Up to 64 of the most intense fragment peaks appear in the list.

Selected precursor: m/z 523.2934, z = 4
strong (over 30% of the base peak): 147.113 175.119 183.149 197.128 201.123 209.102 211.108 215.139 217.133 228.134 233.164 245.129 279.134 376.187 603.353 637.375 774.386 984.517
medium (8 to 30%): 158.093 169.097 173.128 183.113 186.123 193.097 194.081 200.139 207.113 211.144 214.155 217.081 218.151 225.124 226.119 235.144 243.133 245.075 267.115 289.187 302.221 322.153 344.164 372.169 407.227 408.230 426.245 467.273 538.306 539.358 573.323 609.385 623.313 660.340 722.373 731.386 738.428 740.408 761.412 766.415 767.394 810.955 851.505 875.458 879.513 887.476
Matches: {"VQLEVGR[+28.0313]PQAPLNSFHAAK": 0.80, "something else": 0.20}
Measured neutral mass: 2089.144 Da
Fragment ions: 147.113 -> y1, 200.139 -> a2, 201.123 -> y2-17, 211.108 -> b2-17, 218.151 -> y2, 228.134 -> b2, 289.187 -> y3, 372.169 -> int. SFH, 426.245 -> y4, 467.273 -> int. GR[+28.0313]PQ, 573.323 -> y5, 660.340 -> y6, 761.412 -> y14^2, 774.386 -> y7, 810.955 -> y15^2, 875.458 -> y16^2, 887.476 -> y8, 984.517 -> y9

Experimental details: organism=Homo sapiens. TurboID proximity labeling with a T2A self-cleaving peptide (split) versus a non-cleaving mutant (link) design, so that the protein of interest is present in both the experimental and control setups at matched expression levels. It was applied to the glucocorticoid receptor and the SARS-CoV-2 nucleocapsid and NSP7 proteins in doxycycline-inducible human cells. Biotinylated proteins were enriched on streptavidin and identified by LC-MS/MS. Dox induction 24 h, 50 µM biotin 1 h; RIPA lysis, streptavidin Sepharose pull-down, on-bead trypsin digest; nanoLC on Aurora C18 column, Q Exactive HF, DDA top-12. Conditions of this sample: material: cells; extract: streptavidin pull-down of biotinylated proteins. Digestion protease: trypsin. The instrument used was Q Exactive HF. These are deconvoluted peaks, so an ion of higher charge, the precursor included, can appear at its 1+ m/z.